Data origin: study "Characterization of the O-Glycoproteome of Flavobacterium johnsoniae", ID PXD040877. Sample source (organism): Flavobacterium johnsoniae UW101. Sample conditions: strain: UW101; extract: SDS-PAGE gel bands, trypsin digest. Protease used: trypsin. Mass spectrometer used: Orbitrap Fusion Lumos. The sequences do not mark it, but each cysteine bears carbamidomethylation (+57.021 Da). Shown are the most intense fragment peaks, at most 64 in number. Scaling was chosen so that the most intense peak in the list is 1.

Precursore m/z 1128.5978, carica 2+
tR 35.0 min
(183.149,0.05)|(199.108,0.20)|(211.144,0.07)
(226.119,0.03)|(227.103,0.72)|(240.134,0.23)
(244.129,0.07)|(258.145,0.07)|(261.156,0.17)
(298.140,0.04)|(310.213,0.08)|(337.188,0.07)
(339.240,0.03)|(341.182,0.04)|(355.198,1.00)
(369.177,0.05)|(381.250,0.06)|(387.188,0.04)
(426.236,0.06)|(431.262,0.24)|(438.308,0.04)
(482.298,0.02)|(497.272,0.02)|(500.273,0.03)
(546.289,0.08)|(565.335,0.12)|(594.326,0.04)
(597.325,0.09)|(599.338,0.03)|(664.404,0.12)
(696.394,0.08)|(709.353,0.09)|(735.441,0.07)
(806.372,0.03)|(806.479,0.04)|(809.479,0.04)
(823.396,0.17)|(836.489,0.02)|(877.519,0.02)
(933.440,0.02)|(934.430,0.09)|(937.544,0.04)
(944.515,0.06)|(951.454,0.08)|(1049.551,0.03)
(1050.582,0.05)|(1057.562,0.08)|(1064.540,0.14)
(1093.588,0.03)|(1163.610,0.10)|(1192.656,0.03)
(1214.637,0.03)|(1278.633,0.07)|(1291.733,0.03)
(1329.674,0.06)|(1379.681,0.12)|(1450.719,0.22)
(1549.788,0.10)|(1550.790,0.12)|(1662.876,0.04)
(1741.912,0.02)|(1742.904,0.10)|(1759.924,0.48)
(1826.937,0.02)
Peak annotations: 261.156 y2 +NK | 431.262 y4 +GI | 546.289 y5 +D | 709.353 y6 +Y | 823.396 y7 +N | 951.454 y8 +Q | 1064.540 y9 +L | 1163.610 y10 +V | 1278.633 y11 +D | 1379.681 y12 +T | 1450.719 y13 +A | 1549.788 y14 +V | 1662.876 y15 +I | 1759.924 y16 +P | 944.515 y17++ +K | 1057.562 y19++ +PE | 240.134 b3 +AAP | 369.177 b4 +E | 497.272 b5 +K | 594.326 b6 +P | 806.479 b8 +IV | 877.519 b9 +A | 1093.588 b11 +TD | 1192.656 b12 +V | 244.129 y2-NH3 | 806.372 y7-NH3 | 933.440 y8-H2O | 934.430 y8-NH3 | 1741.912 y16-H2O | 1742.904 y16-NH3 | 341.182 a4 | 183.149 int PI-CO | 199.108 int PE-CO | 211.144 int PI | 227.103 int PE | 258.145 int EK | 298.140 int APE | 310.213 int PIV | 337.188 int PEK-H2O | 339.240 int KPI | 355.198 int PEK | 381.250 int PIVA | 387.188 int VATD | 426.236 int APEK | 438.308 int KPIV | 482.298 int PIVAT | 565.335 int PEKPI | 597.325 int PIVATD | 664.404 int PEKPIV | 1550.790 y14 M+1
Top hit: AAPEKPIVATDVLQNYDGINK
Reliability: 99%
Bonds covered: 17 of 20; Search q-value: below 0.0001; Precursor neutral mass: 2255.181 Da; Order not fixed by the main ion series: G18-I19, N20-K21